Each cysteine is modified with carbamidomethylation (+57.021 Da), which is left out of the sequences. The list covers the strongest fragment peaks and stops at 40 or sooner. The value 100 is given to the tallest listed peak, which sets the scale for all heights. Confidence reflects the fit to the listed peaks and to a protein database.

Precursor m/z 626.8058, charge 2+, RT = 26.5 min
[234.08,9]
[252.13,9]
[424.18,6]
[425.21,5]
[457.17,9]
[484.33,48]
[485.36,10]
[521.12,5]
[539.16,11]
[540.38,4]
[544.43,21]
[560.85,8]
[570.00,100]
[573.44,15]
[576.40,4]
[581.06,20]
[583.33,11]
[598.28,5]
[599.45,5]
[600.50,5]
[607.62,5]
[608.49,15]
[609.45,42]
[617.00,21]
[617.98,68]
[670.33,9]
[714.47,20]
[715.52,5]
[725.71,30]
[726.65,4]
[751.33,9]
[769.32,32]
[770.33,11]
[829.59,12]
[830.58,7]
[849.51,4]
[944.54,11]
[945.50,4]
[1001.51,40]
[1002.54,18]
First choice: GGHGDDMVPLVR (confidence 0.99)
Modified residues: none
Calculated mass: 1251.6030 Da
Precursor mass error: -4.8 ppm
Intensity explained: 69%
Bonds covered: 8 of 11
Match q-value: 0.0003
Stretches of unproven order: P9-R12
Labelled peaks:
  234.08 b3-H2O
  252.13 b3
  424.18 b5
  484.33 y4
  485.36 y4 isotope
  521.12 b6-H2O
  539.16 b6
  560.85 y10-H2O^2+
  570.00 y10^2+
  583.33 y5
  598.28 y11^2+
  617.98 p-H2O^2+
  670.33 b7
  714.47 y6
  715.52 y6 isotope
  751.33 b8-H2O
  769.32 b8
  770.33 b8 isotope
  829.59 y7
  830.58 y7 isotope
  944.54 y8
  945.50 y8 isotope
  1001.51 y9
  1002.54 y9 isotope

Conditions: Species sampled: Bacillus subtilis subsp. subtilis str. 168. Sample conditions: strain: 168 trp+; material: cells (intracellular proteins); extract: Arg-C digest; method: LTQ Orbitrap Elite, CID. MS2 fragmentation method: CID. Fragment tolerance: 0.5 m/z.